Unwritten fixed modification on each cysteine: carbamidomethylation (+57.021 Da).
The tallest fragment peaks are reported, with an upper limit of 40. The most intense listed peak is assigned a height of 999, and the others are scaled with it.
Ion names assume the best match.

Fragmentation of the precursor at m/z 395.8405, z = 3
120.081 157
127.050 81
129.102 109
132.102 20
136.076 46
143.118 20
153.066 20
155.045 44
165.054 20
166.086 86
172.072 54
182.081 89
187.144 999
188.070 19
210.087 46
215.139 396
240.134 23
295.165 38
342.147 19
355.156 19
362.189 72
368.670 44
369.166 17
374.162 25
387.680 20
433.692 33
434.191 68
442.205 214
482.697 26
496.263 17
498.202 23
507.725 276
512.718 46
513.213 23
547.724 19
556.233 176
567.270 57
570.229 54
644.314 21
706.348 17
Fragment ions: y1 = 166.086; y5 = 567.270; y6++ = 362.189; y7++ = 442.205; y8++ = 507.725; b2 = 172.072; y6-NH3 = 706.348; y7-NH3++ = 433.692; y9-NH3++ = 556.233; b2-NH3 = 155.045; int(CRG) = 374.162; F immonium = 120.081
Plausible peptides: {"GNMCRGGRMF": "99%"}
Formula: C46H76N18O13S3 | Precursor mass error: -0.4 ppm | Cleavages seen: 5 of 9 | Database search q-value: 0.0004 | Source protein: Large ribosomal subunit protein uL4 (RPL4, P36578) | Measured neutral mass: 1184.500 Da

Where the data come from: Sample: Homo sapiens. The sample: strain: HEK 293T; extract: chymotrypsin digest. Proteins were cut into peptides with chymotrypsin. Instrument: Q Exactive, HCD.